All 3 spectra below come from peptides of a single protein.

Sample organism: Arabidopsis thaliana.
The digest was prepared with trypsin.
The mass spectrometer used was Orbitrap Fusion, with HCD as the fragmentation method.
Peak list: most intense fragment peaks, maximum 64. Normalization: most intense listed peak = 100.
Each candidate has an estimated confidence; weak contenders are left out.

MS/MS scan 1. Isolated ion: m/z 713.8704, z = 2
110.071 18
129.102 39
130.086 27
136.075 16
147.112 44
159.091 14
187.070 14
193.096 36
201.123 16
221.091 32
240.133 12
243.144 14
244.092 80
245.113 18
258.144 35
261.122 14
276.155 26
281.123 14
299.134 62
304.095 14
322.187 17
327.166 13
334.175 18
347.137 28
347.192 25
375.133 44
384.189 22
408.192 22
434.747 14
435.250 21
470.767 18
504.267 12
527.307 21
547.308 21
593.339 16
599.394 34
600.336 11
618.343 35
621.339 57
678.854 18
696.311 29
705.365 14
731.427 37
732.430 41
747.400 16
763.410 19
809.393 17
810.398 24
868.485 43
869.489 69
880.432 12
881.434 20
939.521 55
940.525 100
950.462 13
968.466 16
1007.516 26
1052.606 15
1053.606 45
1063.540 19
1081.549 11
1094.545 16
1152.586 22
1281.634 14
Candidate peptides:
1) ADGMIAHLASLAEK (0.99)
Annotated peaks:
| m/z | ion |
|---|---|
| 244.092 | b3 |
| 939.521 | y9 |
| 375.133 | b4 |
| 147.112 | y1 |
| 868.485 | y8 |
| 129.102 | y1-H2O |
| 731.427 | y7 |
| 618.343 | y6 |
| 258.144 | y2-H2O |
| 696.311 | b7 |
| 347.137 | a4 |
| 130.086 | y1-NH3 |
| 276.155 | y2 |
| 347.192 | y3 |
| 547.308 | y5 |
| 110.071 | imm. H |
| 322.187 | int. IAH |
| 809.393 | b8 |
| 1052.606 | y10 |
| 187.070 | b2 |
| 434.747 | y8²⁺ |
| 304.095 | int. DGM |
| 880.432 | b9 |
| 600.336 | y6-H2O |

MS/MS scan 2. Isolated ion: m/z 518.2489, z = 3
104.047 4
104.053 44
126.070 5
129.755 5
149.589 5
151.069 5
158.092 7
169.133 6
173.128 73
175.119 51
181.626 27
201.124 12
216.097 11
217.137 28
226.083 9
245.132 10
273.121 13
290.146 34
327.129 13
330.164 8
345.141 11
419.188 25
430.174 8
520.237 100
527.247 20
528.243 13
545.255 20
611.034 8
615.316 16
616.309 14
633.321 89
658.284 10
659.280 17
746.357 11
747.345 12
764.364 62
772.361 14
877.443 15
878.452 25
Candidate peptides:
1) TVENTMLMLTEDR (0.99)
Annotated peaks:
| m/z | ion |
|---|---|
| 520.237 | y4 |
| 633.321 | y5 |
| 173.128 | a2 |
| 764.364 | y6 |
| 175.119 | y1 |
| 104.053 | imm. M |
| 290.146 | y2 |
| 217.137 | int. ML-CO |
| 419.188 | y3 |
| 545.255 | b5 |
| 527.247 | b5-H2O |
| 615.316 | y5-H2O |
| 877.443 | y7 |
| 772.361 | b7-NH3 |
| 327.129 | int. ENT-H2O |
| 273.121 | y2-NH3 |
| 201.124 | b2 |
| 345.141 | int. ENT |
| 746.357 | y6-H2O |
| 216.097 | int. NT |
| 658.284 | b6-H2O |
| 245.132 | int. ML |
| 330.164 | b3 |
| 158.092 | y1-NH3 |

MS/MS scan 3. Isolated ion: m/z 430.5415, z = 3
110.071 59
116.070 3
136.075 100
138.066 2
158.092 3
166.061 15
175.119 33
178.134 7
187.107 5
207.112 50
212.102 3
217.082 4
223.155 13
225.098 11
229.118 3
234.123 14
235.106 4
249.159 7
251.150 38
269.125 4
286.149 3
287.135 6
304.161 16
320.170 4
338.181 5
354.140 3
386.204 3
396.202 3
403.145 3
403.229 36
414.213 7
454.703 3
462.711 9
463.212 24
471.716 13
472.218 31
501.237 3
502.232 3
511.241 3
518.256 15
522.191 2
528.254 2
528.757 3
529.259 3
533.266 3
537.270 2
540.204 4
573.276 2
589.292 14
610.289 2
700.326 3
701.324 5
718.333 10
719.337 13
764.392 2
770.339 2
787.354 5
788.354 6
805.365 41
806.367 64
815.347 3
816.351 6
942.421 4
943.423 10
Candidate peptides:
1) AYLHSEADVER (0.99)
Annotated peaks:
| m/z | ion |
|---|---|
| 136.075 | imm. Y |
| 110.071 | imm. H |
| 207.112 | a2 |
| 805.365 | y7 |
| 251.150 | int. LH |
| 403.229 | y3 |
| 175.119 | y1 |
| 304.161 | y2 |
| 518.256 | y4 |
| 589.292 | y5 |
| 234.123 | b4-H2O²⁺ |
| 223.155 | int. LH-CO |
| 471.716 | y8²⁺ |
| 225.098 | int. HS |
| 718.333 | y6 |
| 462.711 | y8-H2O²⁺ |
| 414.213 | int. YLH |
| 287.135 | y2-NH3 |
| 338.181 | int. LHS |
| 787.354 | y7-H2O |
| 701.324 | b6 |
| 942.421 | y8 |
| 217.082 | int. SE |
| 320.170 | int. LHS-H2O |
| 235.106 | b2 |
| 158.092 | y1-NH3 |
| 403.145 | int. SEAD |
| 529.259 | y9²⁺+2i |
| 354.140 | int. HSE |
| 528.757 | y9²⁺+i |
| 229.118 | int. VE |
| 700.326 | y6-H2O |
| 286.149 | y2-H2O |
| 386.204 | y3-NH3 |
| 528.254 | y9²⁺ |

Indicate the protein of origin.
Magnesium protoporphyrin IX methyltransferase, chloroplastic (CHLM, Q9SW18).

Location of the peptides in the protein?
TVENTMLMLTEDR (129-141), ADGMIAHLASLAEK (227-240), AYLHSEADVER (272-282).

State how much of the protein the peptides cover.
38 of 312 amino acid residues (12%).